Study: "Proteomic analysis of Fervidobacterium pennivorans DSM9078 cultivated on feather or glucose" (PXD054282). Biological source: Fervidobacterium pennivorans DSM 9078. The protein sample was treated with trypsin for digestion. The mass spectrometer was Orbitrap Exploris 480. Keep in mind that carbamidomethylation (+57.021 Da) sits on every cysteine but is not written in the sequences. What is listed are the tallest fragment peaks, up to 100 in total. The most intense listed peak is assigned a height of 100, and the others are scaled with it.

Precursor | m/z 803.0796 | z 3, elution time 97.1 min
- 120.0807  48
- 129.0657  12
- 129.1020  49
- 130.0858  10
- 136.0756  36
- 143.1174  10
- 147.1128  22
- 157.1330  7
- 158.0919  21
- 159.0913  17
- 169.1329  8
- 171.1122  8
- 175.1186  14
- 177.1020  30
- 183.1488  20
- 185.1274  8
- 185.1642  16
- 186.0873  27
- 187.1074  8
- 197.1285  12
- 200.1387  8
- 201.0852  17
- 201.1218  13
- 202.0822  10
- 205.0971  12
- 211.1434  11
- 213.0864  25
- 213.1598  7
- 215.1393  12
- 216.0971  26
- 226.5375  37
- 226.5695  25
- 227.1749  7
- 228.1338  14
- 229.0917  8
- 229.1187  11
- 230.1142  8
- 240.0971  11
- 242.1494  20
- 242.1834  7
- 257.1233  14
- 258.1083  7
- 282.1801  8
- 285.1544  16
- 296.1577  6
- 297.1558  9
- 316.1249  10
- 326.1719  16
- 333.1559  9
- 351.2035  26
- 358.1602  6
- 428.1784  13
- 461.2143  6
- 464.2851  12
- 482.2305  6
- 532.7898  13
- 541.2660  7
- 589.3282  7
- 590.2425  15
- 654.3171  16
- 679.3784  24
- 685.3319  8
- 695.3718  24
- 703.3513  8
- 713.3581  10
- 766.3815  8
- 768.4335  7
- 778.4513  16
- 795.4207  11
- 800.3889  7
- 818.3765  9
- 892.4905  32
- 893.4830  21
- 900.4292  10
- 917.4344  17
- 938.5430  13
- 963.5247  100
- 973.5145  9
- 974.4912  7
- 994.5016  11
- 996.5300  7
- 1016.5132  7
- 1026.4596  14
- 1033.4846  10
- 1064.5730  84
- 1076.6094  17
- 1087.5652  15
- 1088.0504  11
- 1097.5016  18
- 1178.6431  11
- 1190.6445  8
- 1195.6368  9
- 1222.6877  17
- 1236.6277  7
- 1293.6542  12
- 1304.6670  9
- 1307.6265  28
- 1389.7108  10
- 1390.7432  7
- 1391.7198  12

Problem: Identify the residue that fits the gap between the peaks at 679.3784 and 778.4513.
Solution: Observed difference: 99.0729. Matching residue: valine (V). Residue mass: 99.0684.

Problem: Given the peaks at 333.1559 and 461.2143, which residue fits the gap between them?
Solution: Delta = 128.0584; match: glutamine (Q) (residue mass 128.0586).

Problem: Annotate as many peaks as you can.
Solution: 147.11 y1 +K, 351.20 y3 +GF, 464.29 y4 +I, 679.38 y6 +NT, 778.45 y7 +V, 892.49 y8 +N, 963.52 y9 +A, 1076.61 y10 +I, 1190.64 y11 +N, 1391.72 y13 +SN, 205.10 b2 +GF, 333.16 b3 +Q, 461.21 b4 +Q, 703.35 b6 +EI, 818.38 b7 +D, 917.43 b8 +V, 1016.51 b9 +V, 129.10 y1-H2O, 130.09 y1-NH3, 316.12 b3-NH3, 685.33 b6-H2O, 177.10 a2, 285.15 internal-ANV, 358.16 internal-EID, 120.08 Imm-F

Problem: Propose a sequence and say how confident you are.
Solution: GFQQEIDVVSNNIANVNTIGFK
How sure: firm

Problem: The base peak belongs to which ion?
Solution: m/z 963.5247 represents y9, namely the last 9 residues (ANVNTIGFK), charge 1+.

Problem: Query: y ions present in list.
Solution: y1, y3, y4, y6, y7, y8, y9, y10, y11 and y13.

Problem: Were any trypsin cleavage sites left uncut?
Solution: No, none.